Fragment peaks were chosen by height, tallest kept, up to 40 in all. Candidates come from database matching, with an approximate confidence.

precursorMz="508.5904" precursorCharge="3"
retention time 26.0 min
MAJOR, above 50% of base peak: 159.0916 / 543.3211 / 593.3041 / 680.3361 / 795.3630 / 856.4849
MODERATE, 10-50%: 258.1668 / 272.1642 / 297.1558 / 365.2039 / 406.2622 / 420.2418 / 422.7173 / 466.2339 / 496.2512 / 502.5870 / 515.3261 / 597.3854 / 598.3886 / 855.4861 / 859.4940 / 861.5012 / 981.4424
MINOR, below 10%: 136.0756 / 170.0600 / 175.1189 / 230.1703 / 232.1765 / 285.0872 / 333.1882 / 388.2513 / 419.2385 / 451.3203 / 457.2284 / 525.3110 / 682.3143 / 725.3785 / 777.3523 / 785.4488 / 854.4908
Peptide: (tmtpro)-THWDSPYTGR (firm)
Molecular formula: C62[13C]7H99N17[15N]2O20
Share of listed intensity explained: 66%
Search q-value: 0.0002
Organism: Mus musculus
Order not fixed by the main ion series: T8-G9
Matched peaks:
- imm Y, 136.0756
- imm W, 159.0916
- y1, 175.1189
- b2++, 272.1642
- y5++, 297.1558
- y3, 333.1882
- b3++, 365.2039
- b1, 406.2622
- b4++, 422.7173
- b5-H2O++, 457.2284
- b5++, 466.2339
- y4, 496.2512
- prec-H2O+++, 502.5870
- a2, 515.3261
- b2-H2O, 525.3110
- b2, 543.3211
- y5, 593.3041
- y6, 680.3361
- y7-H2O, 777.3523
- y7, 795.3630
- y8, 981.4424

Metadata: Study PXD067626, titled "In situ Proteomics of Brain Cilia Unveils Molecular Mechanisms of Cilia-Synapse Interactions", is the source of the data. Sampled organism(s): Mus musculus. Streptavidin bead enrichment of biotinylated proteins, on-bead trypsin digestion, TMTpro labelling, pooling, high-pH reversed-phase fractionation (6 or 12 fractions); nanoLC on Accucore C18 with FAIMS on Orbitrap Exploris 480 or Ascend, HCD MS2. Sample conditions: extract: streptavidin-enriched biotinylated proteins; fraction: fraction 5. Protein digestion was performed with trypsin. Fragmentation used: HCD.